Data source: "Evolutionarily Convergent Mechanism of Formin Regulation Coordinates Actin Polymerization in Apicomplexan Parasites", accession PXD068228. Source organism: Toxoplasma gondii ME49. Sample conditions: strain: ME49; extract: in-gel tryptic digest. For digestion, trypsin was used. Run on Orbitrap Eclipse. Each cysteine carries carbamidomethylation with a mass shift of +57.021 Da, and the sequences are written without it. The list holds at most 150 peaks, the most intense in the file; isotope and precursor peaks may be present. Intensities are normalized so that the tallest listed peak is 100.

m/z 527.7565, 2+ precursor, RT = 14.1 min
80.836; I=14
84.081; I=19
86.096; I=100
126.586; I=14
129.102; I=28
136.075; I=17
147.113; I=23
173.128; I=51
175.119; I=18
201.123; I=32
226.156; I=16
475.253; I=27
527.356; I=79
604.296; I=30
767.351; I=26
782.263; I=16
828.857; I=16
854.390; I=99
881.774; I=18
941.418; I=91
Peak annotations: y1 +K = 147.11; y4 +EAQ = 475.25; y5 +E = 604.30; y6 +Y = 767.35; y7 +S = 854.39; y8 +S = 941.42; b2 +LS = 201.12; y1-H2O = 129.10; a2 = 173.13; immonium K-NH3 = 84.08; immonium L/I = 86.10; immonium Y = 136.08
Potential peptides:
1) LSSYEEAQK - 0.99
Calculated mass: 1053.4979 Da
Backbone bonds with an ion: 6 of 8
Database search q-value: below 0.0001
Protein: U5 snRNP-associated subunit, putative (TGME49_205220, S8F2L2)
Location: 509-517
Species: Toxoplasma gondii
Precursor neutral mass: 1053.498 Da
Order not shown by the fragments: E6-Q8